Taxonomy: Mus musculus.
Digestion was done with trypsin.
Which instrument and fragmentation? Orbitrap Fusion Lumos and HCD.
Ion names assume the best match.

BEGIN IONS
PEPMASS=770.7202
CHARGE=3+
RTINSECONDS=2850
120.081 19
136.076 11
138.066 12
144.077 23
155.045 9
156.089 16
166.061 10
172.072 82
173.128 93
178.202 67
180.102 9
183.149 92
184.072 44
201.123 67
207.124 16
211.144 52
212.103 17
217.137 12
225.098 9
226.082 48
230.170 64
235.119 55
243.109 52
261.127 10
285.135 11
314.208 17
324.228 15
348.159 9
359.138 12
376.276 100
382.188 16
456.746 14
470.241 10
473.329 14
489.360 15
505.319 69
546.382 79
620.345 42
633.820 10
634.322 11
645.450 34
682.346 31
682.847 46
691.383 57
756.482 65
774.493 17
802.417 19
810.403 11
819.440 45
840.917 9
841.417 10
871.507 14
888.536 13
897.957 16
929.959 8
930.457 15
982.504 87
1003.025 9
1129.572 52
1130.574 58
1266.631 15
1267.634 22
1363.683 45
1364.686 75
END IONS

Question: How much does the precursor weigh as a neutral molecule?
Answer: Neutral mass: 2309.139 Da; formula: (m/z − 1.00728) × 3.

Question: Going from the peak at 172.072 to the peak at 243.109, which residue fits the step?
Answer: The step is 71.037; alanine (A) has residue mass 71.037 and matches it.

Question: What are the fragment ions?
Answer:
376.276: y(1)
505.319: y(2)
620.345: y(3)
691.383: y(4)
819.440: y(5)
982.504: y(6)
1129.572: y(7)
1266.631: y(8)
633.820: y(8)²⁺
1363.683: y(9)
682.346: y(9)²⁺
172.072: b(2)
243.109: b(3)
802.417: y(5)-NH3
155.045: b(2)-NH3
225.098: b(3)-H2O
226.082: b(3)-NH3
144.077: a(2)
183.149: internal PI-CO
207.124: internal PH-CO
211.144: internal PI
235.119: internal PH
261.127: internal IM(+15.99)
285.135: internal HF
324.228: internal PII
348.159: internal IM(+15.99)S
382.188: internal FPH
120.081: F immonium
136.076: Y immonium
230.170: tag ion
634.322: y(8)²⁺ isotope
682.847: y(9)²⁺ isotope
1130.574: y(7) isotope
1267.634: y(8) isotope
1364.686: y(9) isotope

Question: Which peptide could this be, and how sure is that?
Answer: {"NGAPIIM(+15.99)SFPHFYQADEK(+229.16)": "98%"}